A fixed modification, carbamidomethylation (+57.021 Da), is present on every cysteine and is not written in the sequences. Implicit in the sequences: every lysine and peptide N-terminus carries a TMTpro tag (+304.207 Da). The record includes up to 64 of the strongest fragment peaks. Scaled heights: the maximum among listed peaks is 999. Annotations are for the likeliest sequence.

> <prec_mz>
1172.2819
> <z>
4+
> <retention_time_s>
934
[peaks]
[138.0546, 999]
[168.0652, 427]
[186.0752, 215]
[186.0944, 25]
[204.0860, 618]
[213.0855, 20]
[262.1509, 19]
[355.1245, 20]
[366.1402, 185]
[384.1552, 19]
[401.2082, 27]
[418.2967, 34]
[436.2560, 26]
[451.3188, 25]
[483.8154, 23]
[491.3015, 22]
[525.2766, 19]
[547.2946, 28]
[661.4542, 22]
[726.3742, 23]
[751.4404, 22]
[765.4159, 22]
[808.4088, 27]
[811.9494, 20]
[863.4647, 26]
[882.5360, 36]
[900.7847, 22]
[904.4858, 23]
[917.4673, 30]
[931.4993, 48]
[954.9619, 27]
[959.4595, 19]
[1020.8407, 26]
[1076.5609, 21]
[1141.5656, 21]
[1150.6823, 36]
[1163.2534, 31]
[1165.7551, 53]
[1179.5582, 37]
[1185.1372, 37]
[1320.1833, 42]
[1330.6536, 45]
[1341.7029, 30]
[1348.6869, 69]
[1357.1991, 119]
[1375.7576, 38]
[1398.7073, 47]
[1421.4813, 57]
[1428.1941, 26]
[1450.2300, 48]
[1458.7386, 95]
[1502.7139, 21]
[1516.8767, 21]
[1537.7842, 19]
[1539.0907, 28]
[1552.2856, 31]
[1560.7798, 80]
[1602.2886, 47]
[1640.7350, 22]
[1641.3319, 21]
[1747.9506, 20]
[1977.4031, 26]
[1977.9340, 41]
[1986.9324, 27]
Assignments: 262.1509 is y2, 547.2946 is y4, 808.4088 is y6, 1179.5582 is y9, 436.2560 is b1, 138.0546 is HexNAc fragment oxonium, 168.0652 is HexNAc-2H2O oxonium, 186.0752 is HexNAc-H2O oxonium, 204.0860 is HexNAc oxonium, 366.1402 is HexHexNAc oxonium, 1357.1991 is Y0^2, 1458.7386 is Y1^2, 1641.3319 is Y3^2
Best hit: MLNTSSLLEQLNEQFNWVSR with an N-glycan of about 1972 Da, composition not settled, taking the precursor as the M+1 isotope peak 0.90

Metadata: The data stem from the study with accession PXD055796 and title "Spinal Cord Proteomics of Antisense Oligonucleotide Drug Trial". The sample was taken from Homo sapiens. Conditions of this sample: run type: fraction series; material: spinal cord tissue; extract: high-pH reversed-phase peptide fraction; fraction: 23. The proteins had been digested by trypsin. Tandem mass spectra were obtained on Orbitrap Astral by means of HCD fragmentation.